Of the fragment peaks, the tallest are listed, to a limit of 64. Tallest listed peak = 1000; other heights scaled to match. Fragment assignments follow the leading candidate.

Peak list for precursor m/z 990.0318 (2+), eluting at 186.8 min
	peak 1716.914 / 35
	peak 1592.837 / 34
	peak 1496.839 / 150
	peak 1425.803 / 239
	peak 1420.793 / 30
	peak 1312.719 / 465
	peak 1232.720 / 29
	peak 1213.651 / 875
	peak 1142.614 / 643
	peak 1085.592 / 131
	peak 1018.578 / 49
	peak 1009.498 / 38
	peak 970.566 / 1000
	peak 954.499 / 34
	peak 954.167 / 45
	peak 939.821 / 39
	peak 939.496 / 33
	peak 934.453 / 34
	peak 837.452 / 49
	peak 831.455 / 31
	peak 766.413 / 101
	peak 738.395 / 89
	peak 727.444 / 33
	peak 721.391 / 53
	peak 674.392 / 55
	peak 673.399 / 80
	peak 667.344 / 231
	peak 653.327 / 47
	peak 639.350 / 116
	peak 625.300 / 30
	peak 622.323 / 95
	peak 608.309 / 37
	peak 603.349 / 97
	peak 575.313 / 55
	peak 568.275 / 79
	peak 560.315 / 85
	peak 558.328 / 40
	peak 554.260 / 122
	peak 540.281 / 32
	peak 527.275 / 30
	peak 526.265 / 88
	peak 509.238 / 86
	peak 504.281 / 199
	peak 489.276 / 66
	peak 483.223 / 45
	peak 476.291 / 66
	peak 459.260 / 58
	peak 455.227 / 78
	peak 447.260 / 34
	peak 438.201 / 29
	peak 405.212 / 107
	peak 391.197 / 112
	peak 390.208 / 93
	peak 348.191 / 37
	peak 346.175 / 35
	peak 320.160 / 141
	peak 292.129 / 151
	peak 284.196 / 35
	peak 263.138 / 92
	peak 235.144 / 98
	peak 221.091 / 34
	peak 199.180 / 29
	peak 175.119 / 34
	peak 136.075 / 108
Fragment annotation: [(136.08, "immonium Y"), (175.12, "y1"), (221.09, "GY internal"), (235.14, "a2"), (263.14, "b2"), (284.20, "ALV internal"), (292.13, "GYA internal"), (320.16, "b3"), (348.19, "YAL internal"), (390.21, "y3"), (391.20, "VGYA internal"), (405.21, "GYAL internal"), (447.26, "YALV internal"), (455.23, "a4"), (483.22, "b4"), (489.28, "y4"), (526.27, "a5"), (554.26, "b5"), (560.32, "y5"), (639.35, "a6"), (667.34, "b6"), (673.40, "y6"), (766.41, "b7"), (837.45, "b8"), (970.57, "y9"), (1009.50, "b10"), (1085.59, "y10"), (1142.61, "y11"), (1213.65, "y12"), (1312.72, "y13"), (1425.80, "y14"), (1496.84, "y15"), (1716.91, "y17")]
Shortlist:
* YVGYALVAGDPSILAVNTR, 99%
Calculated monoisotopic mass: 1978.0524 Da | Error: -1.7 ppm | Share of listed intensity explained: 78% | Stretches of unproven order: Y1-V2, P11-I13, N17-T18

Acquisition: Experimental condition: organism: Synechococcus; treatment: cyanophage infection. Protease used: trypsin. The mass spectrometer used was Q Exactive, with HCD as the fragmentation method.